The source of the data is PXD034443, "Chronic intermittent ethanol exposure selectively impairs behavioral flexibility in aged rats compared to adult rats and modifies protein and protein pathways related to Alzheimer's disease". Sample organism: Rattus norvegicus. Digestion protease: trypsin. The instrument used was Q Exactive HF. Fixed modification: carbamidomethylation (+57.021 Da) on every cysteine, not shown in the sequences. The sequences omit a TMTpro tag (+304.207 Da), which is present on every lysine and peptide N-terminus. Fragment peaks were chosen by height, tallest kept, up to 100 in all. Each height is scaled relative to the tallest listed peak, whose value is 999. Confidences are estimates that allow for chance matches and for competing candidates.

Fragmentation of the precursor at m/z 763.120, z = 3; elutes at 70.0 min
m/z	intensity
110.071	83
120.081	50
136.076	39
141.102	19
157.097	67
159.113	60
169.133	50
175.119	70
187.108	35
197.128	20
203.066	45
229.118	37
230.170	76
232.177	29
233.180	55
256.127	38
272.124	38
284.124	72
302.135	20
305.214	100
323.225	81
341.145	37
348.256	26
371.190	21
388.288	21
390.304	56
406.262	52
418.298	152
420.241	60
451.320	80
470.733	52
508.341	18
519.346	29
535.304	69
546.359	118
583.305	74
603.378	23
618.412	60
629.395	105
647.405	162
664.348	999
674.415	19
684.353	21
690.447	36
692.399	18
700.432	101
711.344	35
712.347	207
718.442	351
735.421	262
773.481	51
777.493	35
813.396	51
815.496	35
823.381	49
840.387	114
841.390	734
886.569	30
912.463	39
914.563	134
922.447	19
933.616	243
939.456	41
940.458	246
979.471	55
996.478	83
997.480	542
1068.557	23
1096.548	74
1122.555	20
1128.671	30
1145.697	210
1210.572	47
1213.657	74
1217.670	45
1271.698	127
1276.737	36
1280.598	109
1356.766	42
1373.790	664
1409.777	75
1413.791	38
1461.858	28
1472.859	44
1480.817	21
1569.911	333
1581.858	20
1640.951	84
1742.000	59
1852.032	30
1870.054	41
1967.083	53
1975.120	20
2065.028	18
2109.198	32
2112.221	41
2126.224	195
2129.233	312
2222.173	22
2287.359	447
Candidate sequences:
- LQTAPVPMPDLKNVR [near certain]
Explained intensity: 36%
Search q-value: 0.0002
Precursor neutral mass: 2286.338 Da
Order not fixed by the main ion series: P9-D10, L11-V14
Annotation:
- 175.119: y1
- 305.214: intact tag
- 390.304: a1
- 418.298: b1
- 546.359: b2
- 629.395: b3-H2O
- 647.405: b3
- 690.447: a4
- 700.432: b4-H2O
- 718.442: b4
- 815.496: b5
- 886.569: a6
- 914.563: b6
- 933.616: y5
- 1128.671: y7-NH3
- 1145.697: y7
- 1276.737: y8
- 1356.766: y9-NH3
- 1373.790: y9
- 1472.859: y10
- 1569.911: y11
- 1640.951: y12
- 1742.000: y13
- 1852.032: y14-H2O
- 1870.054: y14
- 2287.359: precursor